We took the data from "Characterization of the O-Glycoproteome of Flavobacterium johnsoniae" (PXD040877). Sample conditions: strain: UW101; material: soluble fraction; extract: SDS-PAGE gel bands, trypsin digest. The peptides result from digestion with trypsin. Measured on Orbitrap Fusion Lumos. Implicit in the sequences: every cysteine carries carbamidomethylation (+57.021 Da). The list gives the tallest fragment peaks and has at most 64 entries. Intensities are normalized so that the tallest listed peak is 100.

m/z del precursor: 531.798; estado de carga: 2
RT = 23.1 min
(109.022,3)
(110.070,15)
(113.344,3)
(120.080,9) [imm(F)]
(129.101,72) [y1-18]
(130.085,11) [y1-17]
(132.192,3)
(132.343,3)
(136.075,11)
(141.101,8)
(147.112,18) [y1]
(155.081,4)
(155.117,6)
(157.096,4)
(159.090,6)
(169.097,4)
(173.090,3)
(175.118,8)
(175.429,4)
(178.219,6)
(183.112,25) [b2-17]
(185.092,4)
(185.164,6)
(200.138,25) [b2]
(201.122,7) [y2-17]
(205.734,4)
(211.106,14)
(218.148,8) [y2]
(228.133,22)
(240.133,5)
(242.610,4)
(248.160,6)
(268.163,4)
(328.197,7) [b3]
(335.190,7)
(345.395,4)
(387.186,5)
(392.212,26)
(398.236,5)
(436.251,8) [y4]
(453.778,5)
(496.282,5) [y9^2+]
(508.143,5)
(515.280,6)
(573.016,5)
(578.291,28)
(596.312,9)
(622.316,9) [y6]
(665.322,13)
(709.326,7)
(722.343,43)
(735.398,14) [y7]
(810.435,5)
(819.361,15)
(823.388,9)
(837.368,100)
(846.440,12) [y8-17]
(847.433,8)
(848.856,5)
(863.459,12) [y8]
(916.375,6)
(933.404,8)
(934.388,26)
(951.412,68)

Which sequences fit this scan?
AKQLADAFAK (99%)

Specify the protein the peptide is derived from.
methylmalonyl-CoA mutase (Fjoh_0014, A5FP21), residues 570 to 579.

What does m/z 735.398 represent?
The peak at m/z 735.398 belongs to y7, i.e. the last 7 residues (LADAFAK), charge 1+.

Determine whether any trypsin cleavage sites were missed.
Number missed: 1, directly after K2.

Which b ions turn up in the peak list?
b2 and b3.